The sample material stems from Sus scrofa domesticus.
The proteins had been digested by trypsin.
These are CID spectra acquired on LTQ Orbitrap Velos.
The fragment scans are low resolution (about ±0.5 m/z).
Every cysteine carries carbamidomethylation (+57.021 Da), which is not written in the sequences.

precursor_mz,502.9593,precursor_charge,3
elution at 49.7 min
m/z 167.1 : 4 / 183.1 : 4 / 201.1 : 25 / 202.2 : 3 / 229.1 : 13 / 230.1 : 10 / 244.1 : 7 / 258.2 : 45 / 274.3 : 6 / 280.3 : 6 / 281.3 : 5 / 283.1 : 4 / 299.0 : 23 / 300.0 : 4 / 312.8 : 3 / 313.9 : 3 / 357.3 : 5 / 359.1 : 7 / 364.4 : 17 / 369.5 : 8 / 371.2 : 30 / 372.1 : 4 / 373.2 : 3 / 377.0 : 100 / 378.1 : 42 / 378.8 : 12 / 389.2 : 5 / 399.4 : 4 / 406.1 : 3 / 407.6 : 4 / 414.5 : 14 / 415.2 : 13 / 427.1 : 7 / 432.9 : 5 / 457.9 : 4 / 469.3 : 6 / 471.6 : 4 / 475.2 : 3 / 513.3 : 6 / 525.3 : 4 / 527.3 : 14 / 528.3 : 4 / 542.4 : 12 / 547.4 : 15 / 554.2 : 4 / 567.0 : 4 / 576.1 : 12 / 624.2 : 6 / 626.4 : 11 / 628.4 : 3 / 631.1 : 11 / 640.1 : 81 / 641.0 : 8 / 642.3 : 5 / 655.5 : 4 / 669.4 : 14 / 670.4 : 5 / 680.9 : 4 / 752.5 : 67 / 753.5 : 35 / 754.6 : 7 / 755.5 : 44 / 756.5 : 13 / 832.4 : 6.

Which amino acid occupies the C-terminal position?
Residue: lysine (K).

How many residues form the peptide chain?
13 amino acid residues.

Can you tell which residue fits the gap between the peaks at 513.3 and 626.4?
The observed gap, 113.1, agrees with the residue mass of leucine or isoleucine (L/I), 113.1.

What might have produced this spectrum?
1. DIQRLEPLQGPLK, probability 0.99

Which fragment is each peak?
mz,ion
201.1,a2
229.1,b2
377.0,y7^2+
414.5,y4
513.3,b4
525.3,y5-NH3
542.4,y5
547.4,b9^2+
576.1,y10^2+ or b10^2+
626.4,b5
631.1,y11-H2O^2+
640.1,y11^2+
655.5,y6
680.9,b12^2+
752.5,y7
753.5,y7 iso1
755.5,b6
756.5,b6 iso1